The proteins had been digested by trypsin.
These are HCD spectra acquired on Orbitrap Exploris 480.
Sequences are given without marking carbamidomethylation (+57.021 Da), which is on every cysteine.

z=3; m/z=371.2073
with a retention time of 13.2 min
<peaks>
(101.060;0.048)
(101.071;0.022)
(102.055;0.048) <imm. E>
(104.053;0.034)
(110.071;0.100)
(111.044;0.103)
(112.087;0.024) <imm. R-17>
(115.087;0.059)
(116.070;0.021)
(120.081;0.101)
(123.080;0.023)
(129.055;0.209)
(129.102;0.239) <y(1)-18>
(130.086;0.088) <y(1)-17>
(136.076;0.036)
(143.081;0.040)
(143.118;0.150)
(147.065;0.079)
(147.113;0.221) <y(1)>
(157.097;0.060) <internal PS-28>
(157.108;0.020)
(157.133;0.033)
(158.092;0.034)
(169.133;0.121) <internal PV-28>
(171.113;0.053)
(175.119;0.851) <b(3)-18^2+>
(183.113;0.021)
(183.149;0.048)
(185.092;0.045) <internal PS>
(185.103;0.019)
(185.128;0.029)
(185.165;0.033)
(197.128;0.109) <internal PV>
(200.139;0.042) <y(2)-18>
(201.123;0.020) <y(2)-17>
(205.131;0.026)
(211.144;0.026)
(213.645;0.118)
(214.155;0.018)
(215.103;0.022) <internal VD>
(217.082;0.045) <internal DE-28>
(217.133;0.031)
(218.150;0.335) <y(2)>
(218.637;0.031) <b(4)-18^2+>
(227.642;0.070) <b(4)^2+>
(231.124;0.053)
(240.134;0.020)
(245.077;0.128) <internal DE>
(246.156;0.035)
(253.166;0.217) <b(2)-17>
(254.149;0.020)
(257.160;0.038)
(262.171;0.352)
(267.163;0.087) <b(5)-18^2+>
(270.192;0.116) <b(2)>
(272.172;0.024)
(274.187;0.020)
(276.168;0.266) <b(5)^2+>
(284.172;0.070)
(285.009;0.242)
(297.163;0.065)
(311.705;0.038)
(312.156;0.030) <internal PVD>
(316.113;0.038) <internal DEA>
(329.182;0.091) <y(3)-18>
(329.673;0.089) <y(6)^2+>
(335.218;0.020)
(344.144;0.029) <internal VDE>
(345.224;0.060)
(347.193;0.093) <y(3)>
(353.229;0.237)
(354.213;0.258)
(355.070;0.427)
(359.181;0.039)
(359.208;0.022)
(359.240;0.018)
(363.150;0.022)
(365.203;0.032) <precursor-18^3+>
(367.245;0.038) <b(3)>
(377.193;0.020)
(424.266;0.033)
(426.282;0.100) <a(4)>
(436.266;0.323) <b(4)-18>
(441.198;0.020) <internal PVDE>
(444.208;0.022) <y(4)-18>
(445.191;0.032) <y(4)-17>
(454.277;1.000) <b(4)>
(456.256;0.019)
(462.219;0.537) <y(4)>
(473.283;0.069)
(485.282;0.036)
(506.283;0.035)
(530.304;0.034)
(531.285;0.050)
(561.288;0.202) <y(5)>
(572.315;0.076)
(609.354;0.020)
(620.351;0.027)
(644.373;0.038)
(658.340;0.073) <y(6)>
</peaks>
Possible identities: {"LRPSPVDEAK": 0.99}
Molecular formula: C48H82N14O16
Error: -2.9 ppm
Matched intensity: 59%
Bonds covered: 8 of 9
Neutral mass: 1110.600 Da